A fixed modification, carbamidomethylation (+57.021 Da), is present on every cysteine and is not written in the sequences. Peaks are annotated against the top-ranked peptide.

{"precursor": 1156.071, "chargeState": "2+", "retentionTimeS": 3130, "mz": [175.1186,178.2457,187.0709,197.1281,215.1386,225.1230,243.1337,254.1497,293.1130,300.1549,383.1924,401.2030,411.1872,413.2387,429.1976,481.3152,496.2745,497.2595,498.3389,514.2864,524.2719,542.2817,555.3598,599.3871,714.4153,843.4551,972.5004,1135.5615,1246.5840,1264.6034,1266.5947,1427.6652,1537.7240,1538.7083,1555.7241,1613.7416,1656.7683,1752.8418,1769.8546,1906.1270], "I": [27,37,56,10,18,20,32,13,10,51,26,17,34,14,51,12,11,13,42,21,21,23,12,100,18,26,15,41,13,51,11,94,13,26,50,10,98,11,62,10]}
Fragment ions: y1 (175.12), internal GE (187.07), a2 (215.14), b2-H2O (225.12), b2 (243.13), internal YE (293.11), b3 (300.15), a4 (401.20), b4-H2O (411.19), internal LGEI (413.24), b4 (429.20), y4-NH3 (481.32), y4 (498.34), a5 (514.29), b5-H2O (524.27), b5 (542.28), y5 (599.39), y6 (714.42), y7 (843.46), y8 (972.50), y9 (1135.56), y10-H2O (1246.58), y10 (1264.60), y11 (1427.67), y12-H2O (1537.72), y12-NH3 (1538.71), y12 (1555.72), y13 (1656.77), y14-NH3 (1752.84), y14 (1769.85)
ID: ELGEILTQYEYEEDTPIIR
Confidence: confident, 99%
PTMs: none
Molecular formula: C103H159N23O37
Share of listed intensity explained: 87%
Backbone bonds with an ion: 15 of 18
Protein match: Elongation factor Tu (tuf, A0A2A6EK37)
Position in protein: 155-173
Peptide ends: one end was not made by the enzyme
Order taken from the database: E1-L2, P16-I18

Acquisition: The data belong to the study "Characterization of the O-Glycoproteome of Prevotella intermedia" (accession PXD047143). Organism(s): Prevotella intermedia ATCC 25611 = DSM 20706. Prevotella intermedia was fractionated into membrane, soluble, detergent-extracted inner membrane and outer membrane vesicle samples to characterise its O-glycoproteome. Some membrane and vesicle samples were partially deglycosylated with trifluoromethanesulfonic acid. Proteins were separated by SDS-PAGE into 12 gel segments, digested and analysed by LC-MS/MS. Experimental condition: strain: ATCC 25611. The sample was digested using trypsin. The mass spectrometer used for acquisition was Orbitrap Fusion Lumos.